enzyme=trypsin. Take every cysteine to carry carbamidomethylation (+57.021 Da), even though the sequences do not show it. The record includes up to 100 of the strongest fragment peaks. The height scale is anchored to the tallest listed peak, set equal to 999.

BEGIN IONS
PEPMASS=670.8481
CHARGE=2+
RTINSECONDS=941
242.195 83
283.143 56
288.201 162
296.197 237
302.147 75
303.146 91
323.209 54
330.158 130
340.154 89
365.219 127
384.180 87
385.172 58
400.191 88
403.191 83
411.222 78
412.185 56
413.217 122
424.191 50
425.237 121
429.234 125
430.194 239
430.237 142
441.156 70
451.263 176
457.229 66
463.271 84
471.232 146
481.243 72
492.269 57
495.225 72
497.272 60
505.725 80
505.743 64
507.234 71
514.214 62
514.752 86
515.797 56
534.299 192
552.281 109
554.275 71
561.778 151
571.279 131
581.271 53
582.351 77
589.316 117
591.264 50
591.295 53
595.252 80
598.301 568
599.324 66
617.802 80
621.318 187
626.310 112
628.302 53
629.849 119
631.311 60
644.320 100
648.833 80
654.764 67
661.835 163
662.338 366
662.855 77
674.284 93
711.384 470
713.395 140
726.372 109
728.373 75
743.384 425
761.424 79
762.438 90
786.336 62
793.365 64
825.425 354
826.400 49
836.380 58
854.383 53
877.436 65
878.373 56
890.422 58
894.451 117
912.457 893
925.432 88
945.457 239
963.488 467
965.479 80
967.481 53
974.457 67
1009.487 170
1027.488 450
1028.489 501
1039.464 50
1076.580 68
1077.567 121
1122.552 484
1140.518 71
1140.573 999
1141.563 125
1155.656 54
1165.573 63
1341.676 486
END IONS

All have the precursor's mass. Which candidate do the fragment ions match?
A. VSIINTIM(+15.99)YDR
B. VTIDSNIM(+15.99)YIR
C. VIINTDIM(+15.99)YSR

(B)

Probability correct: 99%
Identified fragments:
y9+	1140.573
y7+	912.457
y4+	598.301
y8+ 13C	1028.489
y9-H2O+	1122.552
y5+	711.384
y8-CH4SO+	963.488
y8+	1027.488
b7+	743.384
p-NH3++	662.338
y6+	825.425
int. IDSN	430.194
b3-H2O+	296.197
y4-CH4SO+	534.299
y10++	621.318
y3+	451.263
y8-H2O+	1009.487
p-H2O++	661.835
y2+	288.201
y9-H2O++	561.778
b4+	429.234
y6++	413.217
y10-CH4SO++	589.316
y7-H2O+	894.451
b7-NH3+	726.372
y6-CH4SO+	761.424
b4-H2O+	411.222
y8-NH3++	505.743
b8+	890.422
y4-NH3+	581.271
int. IM(+15.99)Y	424.191